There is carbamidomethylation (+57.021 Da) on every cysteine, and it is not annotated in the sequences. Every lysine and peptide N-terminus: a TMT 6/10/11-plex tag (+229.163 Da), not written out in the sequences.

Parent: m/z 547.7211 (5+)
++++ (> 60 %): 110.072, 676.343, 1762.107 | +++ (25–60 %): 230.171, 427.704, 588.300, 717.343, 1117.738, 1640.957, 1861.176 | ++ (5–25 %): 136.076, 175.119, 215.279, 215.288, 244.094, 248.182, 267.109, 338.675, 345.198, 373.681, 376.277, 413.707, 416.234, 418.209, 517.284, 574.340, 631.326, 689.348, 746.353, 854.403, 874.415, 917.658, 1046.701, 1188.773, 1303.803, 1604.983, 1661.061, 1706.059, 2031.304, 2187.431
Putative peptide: DATNDQVTKDAAEAIKK - 0.99
Molecular formula: C107[13C]16H208N26[15N]4O38
Calculated mass: 2733.5684 Da
Mass error: +0.3 ppm
Intensity explained: 42%
Backbone bonds with an ion: 14 of 16
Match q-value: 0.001
From protein: Isocitrate dehydrogenase [NADP] cytoplasmic (IDH1, O75874)
Residues: 50-66
Species: Homo sapiens
Measured neutral mass: 2733.569 Da
Order not fixed by the main ion series: A14-K16
Peaks accounted for:
230.171  cleaved tag
345.198  b_1
376.277  y_1
416.234  b_2
517.284  b_3
574.340  int TKD
631.326  b_4
746.353  b_5
874.415  b_6
917.658  y_4
1046.701  y_5
1117.738  y_6
1188.773  y_7
1303.803  y_8
1661.061  y_9
1762.107  y_10
1861.176  y_11

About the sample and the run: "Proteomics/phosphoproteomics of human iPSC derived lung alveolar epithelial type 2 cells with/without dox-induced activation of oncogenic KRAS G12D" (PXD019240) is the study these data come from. Sample species: Homo sapiens. The sample: strain: iPSC line with NKX2-1 GFP and SFTPC tdTomato reporters; material: iPSC-derived alveolar epithelial type 2 cells; genotype: doxycycline-inducible KRAS G12D in AAVS1; extract: whole proteome; tmt mix: doxycycline vs vehicle. Protease for the digest: trypsin. Data acquired on Q Exactive HF-X. Charge deconvolution was applied to those fragments whose charge was readable.